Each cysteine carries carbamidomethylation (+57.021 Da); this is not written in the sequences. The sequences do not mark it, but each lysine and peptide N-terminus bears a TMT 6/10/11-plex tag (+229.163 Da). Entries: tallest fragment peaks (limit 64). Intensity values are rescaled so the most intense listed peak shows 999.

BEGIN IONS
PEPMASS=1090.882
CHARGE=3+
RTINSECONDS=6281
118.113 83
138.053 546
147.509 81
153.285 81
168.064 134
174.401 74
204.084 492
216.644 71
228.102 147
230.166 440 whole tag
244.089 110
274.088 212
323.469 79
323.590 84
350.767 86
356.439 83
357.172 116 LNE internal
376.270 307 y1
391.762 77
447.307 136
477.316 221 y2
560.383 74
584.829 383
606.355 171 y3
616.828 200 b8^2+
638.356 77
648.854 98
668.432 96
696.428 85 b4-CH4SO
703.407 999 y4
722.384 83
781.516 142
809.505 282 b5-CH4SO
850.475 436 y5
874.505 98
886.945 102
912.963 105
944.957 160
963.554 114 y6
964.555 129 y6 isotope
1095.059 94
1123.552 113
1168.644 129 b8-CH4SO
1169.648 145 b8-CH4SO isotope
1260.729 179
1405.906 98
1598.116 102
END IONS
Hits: {"M(ox)RNIIPFDQM(ox)TIDDLNEIFPETK": 0.90}
PTMs: oxidation on M1 and oxidation on M10 | Chemical formula: C139[13C]8H234N32[15N]2O45S2 | Theoretical neutral mass: 3269.6718 Da | Matched intensity: 45% | Source protein: ATP synthase peripheral stalk subunit d, mitochondrial (Atp5pd, Q9DCX2) | Protein positions: 122-144 | Measured neutral mass: 3269.624 Da | Order not fixed by the main ion series: M1-D8, Q9-E17

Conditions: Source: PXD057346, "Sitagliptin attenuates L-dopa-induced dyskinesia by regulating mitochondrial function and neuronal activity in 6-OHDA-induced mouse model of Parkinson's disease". This one is from Mus musculus. The proteins had been digested by trypsin. Measured on Orbitrap Exploris 240 (HCD).